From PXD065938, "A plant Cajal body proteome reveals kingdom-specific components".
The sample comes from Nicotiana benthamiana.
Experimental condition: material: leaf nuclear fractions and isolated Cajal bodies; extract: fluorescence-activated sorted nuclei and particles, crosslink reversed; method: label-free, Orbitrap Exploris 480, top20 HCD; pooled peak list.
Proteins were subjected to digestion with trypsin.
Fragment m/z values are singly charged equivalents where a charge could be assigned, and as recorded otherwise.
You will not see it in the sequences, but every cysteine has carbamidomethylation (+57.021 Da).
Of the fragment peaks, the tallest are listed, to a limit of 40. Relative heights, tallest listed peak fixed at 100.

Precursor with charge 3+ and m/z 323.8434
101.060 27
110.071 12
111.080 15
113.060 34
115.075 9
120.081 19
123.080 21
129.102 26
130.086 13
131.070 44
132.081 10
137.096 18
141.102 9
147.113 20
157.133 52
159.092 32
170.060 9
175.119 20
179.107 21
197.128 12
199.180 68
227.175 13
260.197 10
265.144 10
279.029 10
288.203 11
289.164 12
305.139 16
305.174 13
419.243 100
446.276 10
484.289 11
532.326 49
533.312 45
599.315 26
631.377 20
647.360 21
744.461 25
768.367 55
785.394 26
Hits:
1. ALWDHLSK, 0.99
PTMs: none | Share of listed intensity explained: 28% | Bonds covered: 4 of 7 | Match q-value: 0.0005 | Precursor neutral mass: 968.508 Da | Residues the ladder does not order: A1-L2, H5-S7
Marked peaks:
110.071: immonium H
129.102: y1-H2O
130.086: y1-NH3
147.113: y1
157.133: a2
159.092: immonium W
484.289: y4
599.315: y5
768.367: y6-NH3
785.394: y6